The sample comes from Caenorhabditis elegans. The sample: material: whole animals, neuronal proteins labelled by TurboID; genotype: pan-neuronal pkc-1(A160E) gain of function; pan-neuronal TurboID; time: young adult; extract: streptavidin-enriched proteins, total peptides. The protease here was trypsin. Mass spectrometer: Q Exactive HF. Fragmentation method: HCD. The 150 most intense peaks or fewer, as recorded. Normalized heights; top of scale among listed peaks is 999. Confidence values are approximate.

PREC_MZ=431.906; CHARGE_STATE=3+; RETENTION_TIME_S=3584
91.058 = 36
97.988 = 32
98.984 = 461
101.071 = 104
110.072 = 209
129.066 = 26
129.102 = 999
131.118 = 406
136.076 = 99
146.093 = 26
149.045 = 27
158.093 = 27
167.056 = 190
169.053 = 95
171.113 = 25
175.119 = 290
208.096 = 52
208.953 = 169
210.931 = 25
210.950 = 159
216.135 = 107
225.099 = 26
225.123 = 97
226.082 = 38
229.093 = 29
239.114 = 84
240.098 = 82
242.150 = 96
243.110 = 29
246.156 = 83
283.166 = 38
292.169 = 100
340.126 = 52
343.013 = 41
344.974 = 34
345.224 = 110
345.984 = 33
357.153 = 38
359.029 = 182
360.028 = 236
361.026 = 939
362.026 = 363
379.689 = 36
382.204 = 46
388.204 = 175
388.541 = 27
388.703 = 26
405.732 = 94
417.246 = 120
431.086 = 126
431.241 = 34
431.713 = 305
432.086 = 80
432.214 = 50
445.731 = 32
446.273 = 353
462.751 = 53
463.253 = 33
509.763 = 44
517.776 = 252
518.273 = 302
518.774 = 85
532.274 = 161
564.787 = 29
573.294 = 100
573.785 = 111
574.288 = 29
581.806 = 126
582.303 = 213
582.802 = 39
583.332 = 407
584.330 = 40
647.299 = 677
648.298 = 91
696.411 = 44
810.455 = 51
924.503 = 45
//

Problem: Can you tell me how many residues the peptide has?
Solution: The peptide has 11 residues.

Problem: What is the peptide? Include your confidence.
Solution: {"LQQNNIHTVAR": "near certain"}

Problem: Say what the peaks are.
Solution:
Q immonium 101.071
H immonium 110.072
y1-NH3 158.093
y1 175.119
b2-NH3 225.123
b2 242.150
y2 246.156
y5-H2O(2+) 283.166
y5(2+) 292.169
y3 345.224
internal-QNN 357.153
y7(2+) 405.732
y4 446.273
y8(2+) 462.751
y8(2+)+i 463.253
y9-H2O(2+) 517.776
y9-NH3(2+) 518.273
y9-NH3(2+)+i 518.774
y10-H2O(2+) 581.806
y10-NH3(2+) 582.303
y10-NH3(2+)+i 582.802
y5 583.332
y5+i 584.330
y6 696.411
y7 810.455
y8 924.503